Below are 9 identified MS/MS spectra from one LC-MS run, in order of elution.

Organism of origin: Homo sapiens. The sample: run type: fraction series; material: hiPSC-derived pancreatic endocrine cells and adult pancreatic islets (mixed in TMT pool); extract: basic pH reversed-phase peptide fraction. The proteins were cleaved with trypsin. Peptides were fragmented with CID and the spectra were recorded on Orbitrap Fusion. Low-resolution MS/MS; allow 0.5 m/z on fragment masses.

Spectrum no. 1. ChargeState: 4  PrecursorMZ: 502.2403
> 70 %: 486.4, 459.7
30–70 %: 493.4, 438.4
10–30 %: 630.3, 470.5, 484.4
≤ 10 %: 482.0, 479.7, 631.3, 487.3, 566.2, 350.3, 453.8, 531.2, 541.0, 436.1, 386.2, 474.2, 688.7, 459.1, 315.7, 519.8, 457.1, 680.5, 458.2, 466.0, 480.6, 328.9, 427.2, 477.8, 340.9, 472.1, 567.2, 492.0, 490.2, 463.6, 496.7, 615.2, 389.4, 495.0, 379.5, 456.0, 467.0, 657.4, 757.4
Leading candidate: [+229.1629]-M[+15.9949]REDRDVNDPM[+15.9949]PNR
Match probability: 99%
Competing matches: -
Identified fragments: {"386.2": "y(3)", "630.3": "y(5)", "315.7": "y(5)++", "479.7": "y(8)++", "459.7": "b(9)+++"}

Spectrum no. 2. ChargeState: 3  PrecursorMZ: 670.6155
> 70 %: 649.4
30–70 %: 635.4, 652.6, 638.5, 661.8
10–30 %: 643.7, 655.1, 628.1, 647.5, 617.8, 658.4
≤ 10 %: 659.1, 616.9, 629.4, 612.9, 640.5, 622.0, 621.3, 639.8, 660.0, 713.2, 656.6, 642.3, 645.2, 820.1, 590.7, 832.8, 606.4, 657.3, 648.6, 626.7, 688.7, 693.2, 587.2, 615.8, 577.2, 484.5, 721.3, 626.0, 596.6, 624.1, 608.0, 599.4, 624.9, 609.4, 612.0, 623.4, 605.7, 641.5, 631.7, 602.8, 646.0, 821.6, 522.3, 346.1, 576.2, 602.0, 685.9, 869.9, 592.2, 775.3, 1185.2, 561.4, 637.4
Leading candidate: [+229.1629]-M[+15.9949]GGDDVM[+15.9949]AC[+57.0215]VHDDNGR
Match probability: 90%
Competing matches: -
Identified fragments: {"346.1": "y(3)", "576.2": "y(5)", "713.2": "y(6)", "522.3": "y(9)++", "606.4": "b(4)", "721.3": "b(5)", "649.4": "b(10)++", "775.3": "b(12)++", "832.8": "b(13)++"}

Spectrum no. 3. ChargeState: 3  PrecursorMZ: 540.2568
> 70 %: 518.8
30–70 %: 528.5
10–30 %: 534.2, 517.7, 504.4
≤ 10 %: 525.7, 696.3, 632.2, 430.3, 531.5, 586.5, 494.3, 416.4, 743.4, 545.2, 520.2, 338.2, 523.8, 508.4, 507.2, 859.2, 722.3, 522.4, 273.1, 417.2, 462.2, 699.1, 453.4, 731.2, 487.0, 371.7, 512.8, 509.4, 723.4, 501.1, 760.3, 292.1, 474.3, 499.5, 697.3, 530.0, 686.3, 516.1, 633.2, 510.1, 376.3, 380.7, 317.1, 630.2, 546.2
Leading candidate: [+229.1629]-SDTYYQSPTGDR
Match probability: 90%
Competing matches: -
Identified fragments: {"545.2": "y(5)", "632.2": "y(6)", "462.2": "y(8)++", "696.3": "b(4)", "859.2": "b(5)", "494.3": "b(6)++", "528.5": "b(7)-H2O++", "534.2": "prec-H2O+++", "546.2": "y(5) iso1", "633.2": "y(6) iso1", "697.3": "b(4) iso1"}

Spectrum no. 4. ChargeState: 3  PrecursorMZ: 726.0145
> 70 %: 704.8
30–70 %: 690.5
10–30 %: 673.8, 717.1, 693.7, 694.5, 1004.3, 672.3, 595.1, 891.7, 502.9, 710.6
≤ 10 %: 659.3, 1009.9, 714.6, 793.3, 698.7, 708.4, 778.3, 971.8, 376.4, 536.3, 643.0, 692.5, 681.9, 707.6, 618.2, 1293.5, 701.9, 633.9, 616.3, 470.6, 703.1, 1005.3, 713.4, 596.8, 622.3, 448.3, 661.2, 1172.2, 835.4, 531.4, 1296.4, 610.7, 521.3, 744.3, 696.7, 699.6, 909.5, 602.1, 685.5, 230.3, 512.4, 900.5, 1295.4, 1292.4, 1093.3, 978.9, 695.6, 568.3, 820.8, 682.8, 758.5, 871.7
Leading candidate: [+229.1629]-GEDYVM[+15.9949]TMPYAHC[+57.0215]K[+229.1629]
Match probability: 95%
Competing matches: -
Identified fragments: {"376.4": "y(1)", "536.3": "y(2)", "502.9": "y(6)++", "568.3": "y(7)++", "692.5": "y(9)++", "531.4": "b(3)", "694.5": "b(4)", "793.3": "b(5)", "521.3": "b(7)++", "717.1": "b(10)++", "695.6": "b(4) iso1"}

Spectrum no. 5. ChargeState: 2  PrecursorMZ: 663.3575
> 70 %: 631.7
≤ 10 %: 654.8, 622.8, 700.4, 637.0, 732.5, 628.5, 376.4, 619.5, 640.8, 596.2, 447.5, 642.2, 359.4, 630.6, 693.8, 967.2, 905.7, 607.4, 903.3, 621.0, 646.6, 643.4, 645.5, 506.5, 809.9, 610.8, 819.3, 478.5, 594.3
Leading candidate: [+229.1629]-EFLLSM[+15.9949]ANR
Match probability: 90%
Competing matches: -
Identified fragments: {"619.5": "b(3)", "732.5": "b(4)"}

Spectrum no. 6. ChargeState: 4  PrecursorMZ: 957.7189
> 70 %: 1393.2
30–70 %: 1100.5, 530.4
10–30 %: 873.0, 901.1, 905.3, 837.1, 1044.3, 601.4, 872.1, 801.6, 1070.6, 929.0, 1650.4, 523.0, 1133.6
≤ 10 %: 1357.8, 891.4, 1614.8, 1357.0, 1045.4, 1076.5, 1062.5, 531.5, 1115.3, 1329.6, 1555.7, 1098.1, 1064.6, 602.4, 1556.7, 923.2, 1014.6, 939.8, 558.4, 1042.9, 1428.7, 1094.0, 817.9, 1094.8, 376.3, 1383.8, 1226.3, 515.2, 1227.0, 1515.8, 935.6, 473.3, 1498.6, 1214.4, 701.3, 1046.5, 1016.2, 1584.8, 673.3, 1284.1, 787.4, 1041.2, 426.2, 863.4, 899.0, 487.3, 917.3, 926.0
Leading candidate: [+229.1629]-QDPGTDRTEDSGLAAGPPEAAGENFAPC[+57.0215]SVAPGK[+229.1629]
Match probability: 99%
Competing matches: -
Identified fragments: {"376.3": "y(1)", "530.4": "y(3)", "601.4": "y(4)", "787.4": "y(6)", "1044.3": "y(8)", "523.0": "y(8)++", "558.4": "y(9)++", "1014.6": "y(18)++", "473.3": "b(2)", "1100.5": "b(8)", "801.6": "b(13)++", "837.1": "b(14)++", "901.1": "b(16)++", "1062.5": "b(19)++", "1098.1": "b(20)++", "1133.6": "b(21)++", "1584.8": "b(13)-NH3", "531.5": "y(3) iso1", "602.4": "y(4) iso1", "1045.4": "y(8) iso1"}

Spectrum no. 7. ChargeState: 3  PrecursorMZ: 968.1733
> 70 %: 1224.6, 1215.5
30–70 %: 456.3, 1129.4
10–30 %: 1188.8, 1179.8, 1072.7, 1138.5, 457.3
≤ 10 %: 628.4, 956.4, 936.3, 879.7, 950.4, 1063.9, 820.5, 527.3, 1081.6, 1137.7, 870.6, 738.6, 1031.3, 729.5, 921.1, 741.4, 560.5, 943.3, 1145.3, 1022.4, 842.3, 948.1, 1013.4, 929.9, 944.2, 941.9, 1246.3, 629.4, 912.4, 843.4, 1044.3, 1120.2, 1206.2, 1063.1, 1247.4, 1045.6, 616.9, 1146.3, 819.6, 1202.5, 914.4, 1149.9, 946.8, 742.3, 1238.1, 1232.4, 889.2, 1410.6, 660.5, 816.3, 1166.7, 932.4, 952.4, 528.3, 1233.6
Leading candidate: [+229.1629]-PAHLLQDDISSSYTTTTTITAPPSR
Match probability: 99%
Competing matches: -
Identified fragments: {"456.3": "y(4)", "527.3": "y(5)", "628.4": "y(6)", "741.4": "y(7)", "560.5": "b(8)++", "616.9": "b(9)++", "879.7": "b(14)++", "929.9": "b(15)++", "1031.3": "b(17)++", "1081.6": "b(18)++", "1138.5": "b(19)++", "1188.8": "b(20)++", "1224.6": "b(21)++", "1072.7": "b(18)-H2O++", "1179.8": "b(20)-H2O++", "1129.4": "b(19)-H2O++ or b(19)-NH3++", "457.3": "y(4) iso1", "528.3": "y(5) iso1", "629.4": "y(6) iso1", "742.3": "y(7) iso1"}

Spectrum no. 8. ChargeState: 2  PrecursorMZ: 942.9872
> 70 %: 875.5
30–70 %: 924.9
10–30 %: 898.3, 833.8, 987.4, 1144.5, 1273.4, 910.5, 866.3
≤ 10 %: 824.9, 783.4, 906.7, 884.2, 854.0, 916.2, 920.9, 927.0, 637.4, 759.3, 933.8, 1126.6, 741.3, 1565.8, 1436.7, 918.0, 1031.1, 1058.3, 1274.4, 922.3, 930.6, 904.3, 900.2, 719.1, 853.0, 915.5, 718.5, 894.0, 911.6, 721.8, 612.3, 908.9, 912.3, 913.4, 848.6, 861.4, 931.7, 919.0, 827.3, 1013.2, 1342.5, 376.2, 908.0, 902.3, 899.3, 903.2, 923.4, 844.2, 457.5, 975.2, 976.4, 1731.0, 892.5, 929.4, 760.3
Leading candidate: [+229.1629]-SVGTSQELLEYETTV
Match probability: 90%
Competing matches: -
Identified fragments: {"612.3": "y(5)", "741.3": "y(6)", "1144.5": "b(9)", "1273.4": "b(10)", "1436.7": "b(11)", "1565.8": "b(12)", "900.2": "b(7)-H2O", "1126.6": "b(9)-H2O", "933.8": "prec-H2O++", "1274.4": "b(10) iso1"}

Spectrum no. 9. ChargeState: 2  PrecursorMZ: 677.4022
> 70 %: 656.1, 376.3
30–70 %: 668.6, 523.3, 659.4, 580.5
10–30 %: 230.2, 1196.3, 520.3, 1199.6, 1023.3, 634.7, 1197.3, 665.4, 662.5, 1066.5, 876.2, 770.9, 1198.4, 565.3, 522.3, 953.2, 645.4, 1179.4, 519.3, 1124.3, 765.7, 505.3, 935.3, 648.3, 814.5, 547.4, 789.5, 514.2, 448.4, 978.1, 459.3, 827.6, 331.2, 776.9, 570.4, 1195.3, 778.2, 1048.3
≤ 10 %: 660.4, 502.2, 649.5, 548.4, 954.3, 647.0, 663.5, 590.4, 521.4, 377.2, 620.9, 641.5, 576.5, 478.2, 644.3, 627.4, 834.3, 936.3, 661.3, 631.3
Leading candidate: [+229.1629]-TFSLSSTLLR
Match probability: 99%
Competing matches: -
Identified fragments: {"502.2": "y(4)", "876.2": "y(8)", "1023.3": "y(9)", "478.2": "b(2)", "565.3": "b(3)", "953.2": "b(7)", "1066.5": "b(8)", "1179.4": "b(9)", "834.3": "b(6)-H2O", "935.3": "b(7)-H2O", "1048.3": "b(8)-H2O", "668.6": "prec-H2O++", "936.3": "b(7)-H2O iso1", "954.3": "b(7) iso1"}